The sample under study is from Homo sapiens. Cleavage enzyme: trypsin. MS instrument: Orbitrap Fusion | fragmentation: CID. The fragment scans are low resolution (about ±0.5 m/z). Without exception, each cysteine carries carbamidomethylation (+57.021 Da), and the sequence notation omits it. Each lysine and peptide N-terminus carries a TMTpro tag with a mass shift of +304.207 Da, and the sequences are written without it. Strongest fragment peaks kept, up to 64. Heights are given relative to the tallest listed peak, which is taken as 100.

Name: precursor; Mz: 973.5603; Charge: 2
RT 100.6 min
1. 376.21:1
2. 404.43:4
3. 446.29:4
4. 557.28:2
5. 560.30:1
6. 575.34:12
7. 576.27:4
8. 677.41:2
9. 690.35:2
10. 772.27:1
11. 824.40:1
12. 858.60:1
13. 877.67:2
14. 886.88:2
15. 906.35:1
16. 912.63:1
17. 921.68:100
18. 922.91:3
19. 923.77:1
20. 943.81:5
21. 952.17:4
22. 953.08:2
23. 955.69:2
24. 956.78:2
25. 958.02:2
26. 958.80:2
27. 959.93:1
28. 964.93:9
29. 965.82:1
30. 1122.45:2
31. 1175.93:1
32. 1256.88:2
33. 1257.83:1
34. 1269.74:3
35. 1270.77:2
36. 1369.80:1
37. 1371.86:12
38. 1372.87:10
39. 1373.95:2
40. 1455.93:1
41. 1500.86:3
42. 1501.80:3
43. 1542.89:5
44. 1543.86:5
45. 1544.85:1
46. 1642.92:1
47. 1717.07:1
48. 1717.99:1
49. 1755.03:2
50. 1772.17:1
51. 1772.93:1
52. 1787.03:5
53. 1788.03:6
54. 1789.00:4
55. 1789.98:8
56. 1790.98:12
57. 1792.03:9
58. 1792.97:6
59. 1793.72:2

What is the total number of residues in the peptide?
Its length is 12 residues.

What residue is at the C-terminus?
Arginine, written R.

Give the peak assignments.
1371.86 (b7+) | 575.34 (y5+) | 1372.87 (b7+ isotope) | 964.93 (precursor-H2O++) | 1543.86 (y11+ isotope) | 1542.89 (y11+) | 576.27 (y5+ isotope) | 404.43 (b1+) | 446.29 (y4+) | 1501.80 (b8+ isotope) | 1269.74 (y8+) | 1500.86 (b8+) | 1256.88 (b6+) | 677.41 (b4+) | 1270.77 (y8+ isotope) | 1257.83 (b6+ isotope)

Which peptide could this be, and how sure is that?
VSSVFKDEATVR
Reliability: near certain, 99%

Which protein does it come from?
Ran GTPase-activating protein 1 (RANGAP1, P46060), residues 476 to 487.

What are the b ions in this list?
b1, b4, b6, b7 and b8.

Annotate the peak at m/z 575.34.
m/z 575.34 is assigned as y5+, that is, the last 5 residues (EATVR), charge 1+.